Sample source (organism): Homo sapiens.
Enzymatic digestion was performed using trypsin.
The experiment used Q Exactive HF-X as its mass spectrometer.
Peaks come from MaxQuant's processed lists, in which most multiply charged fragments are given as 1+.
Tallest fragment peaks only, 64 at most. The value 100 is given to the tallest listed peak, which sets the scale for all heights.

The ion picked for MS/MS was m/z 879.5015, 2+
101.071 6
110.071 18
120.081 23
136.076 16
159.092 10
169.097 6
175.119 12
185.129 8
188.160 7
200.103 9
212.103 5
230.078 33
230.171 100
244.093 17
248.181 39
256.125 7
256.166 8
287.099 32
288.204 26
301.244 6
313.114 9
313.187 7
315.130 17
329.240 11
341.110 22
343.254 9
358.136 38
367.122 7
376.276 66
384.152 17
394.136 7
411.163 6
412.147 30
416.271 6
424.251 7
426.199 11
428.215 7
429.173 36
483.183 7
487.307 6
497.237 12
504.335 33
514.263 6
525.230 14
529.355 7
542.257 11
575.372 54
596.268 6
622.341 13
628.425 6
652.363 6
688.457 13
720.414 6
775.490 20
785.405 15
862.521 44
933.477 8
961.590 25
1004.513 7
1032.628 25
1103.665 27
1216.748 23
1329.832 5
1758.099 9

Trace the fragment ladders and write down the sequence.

The precursor ion at m/z 879.5015 carries charge 2+, so its neutral mass is 1756.988 Da.

y series, read from the C-terminus, beginning at water plus a proton (19.018):
y1 376.276: +357.258 = K(+229.16)
y2 504.335: +128.059 = Q
y3 575.372: +71.037 = A
y4 688.457: +113.085 = L/I
y5 775.490: +87.033 = S
y6 862.521: +87.031 = S
y7 961.590: +99.069 = V
y8 1032.628: +71.038 = A
y9 1103.665: +71.037 = A
y10 1216.748: +113.083 = L/I
y11 1329.832: +113.084 = L/I
Delta (MH+ - last y): 428.16 = an unread stretch

b ladder as read from the N-terminus, with a proton (1.007) as the base:
b2 230.078: +229.071 = a gap that fits D + N (order open)
b3 287.099: +57.021 = G
b4 358.136: +71.037 = A
b5 429.173: +71.037 = A
b6 542.257: +113.084 = L/I

From these steps alone: (229.071 Da)GAALLAAVSSLAQK[+229.1629]. I and L are not distinguished.

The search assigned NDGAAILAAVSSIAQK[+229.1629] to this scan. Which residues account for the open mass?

ND accounts for the 229.071 gap (calc. 229.070).
Calculated mass 1756.989 Da; observed 1756.988 Da.

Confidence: 99%
Assigned peaks:
m/z 101.071: imm. Q
m/z 185.129: internal AI
m/z 200.103: internal AQ
m/z 230.078: b2+
m/z 230.171: cleaved tag
m/z 244.093: internal DGA
m/z 256.166: internal AAI
m/z 287.099: b3+
m/z 313.187: internal IAQ
m/z 315.130: internal DGAA
m/z 341.110: b4-NH3+
m/z 358.136: b4+
m/z 376.276: y1+
m/z 411.163: b5-H2O+
m/z 412.147: b5-NH3+
m/z 429.173: b5+
m/z 487.307: y2-NH3+
m/z 504.335: y2+
m/z 514.263: a6+
m/z 525.230: b6-NH3+
m/z 542.257: b6+
m/z 575.372: y3+
m/z 688.457: y4+
m/z 775.490: y5+
m/z 862.521: y6+
m/z 961.590: y7+
m/z 1032.628: y8+
m/z 1103.665: y9+
m/z 1216.748: y10+
m/z 1329.832: y11+